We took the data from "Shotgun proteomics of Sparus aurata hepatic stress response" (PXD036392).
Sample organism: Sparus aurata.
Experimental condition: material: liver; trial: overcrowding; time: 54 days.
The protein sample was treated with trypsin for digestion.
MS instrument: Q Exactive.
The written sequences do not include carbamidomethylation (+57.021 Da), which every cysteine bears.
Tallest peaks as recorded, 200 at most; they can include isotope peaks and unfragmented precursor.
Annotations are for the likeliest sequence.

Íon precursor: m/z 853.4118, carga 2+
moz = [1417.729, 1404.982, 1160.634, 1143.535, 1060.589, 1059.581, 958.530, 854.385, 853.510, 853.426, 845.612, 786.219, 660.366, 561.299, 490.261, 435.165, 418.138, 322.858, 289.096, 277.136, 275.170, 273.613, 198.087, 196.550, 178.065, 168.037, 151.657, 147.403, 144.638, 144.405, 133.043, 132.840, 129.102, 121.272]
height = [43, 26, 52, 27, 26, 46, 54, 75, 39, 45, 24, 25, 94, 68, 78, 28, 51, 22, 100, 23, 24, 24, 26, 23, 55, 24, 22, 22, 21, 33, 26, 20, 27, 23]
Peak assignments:
- 129.102: y1-H2O
- 133.043: a1
- 275.170: y2
- 289.096: b2
- 418.138: b3
- 490.261: y4
- 561.299: y5
- 660.366: y6
- 958.530: y9
- 1059.581: y10
- 1060.589: y10 M+1
- 1160.634: y11
- 1417.729: y13
Assignment: CQEQTTAQVVASQQK, 99%
Chemical formula: C68H116N22O27S; Mass error: -0.6 ppm; Matched intensity: 52%; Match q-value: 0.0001; Protein match: Mitochondrial carrier homolog 2 (MTCH2, A0A671U9K9); Protein positions: 95-109; Organism: Sparus aurata; Precursor neutral mass: 1704.809 Da; Residues the ladder does not order: C1-Q2, A7-V9, S12-Q13, Q14-K15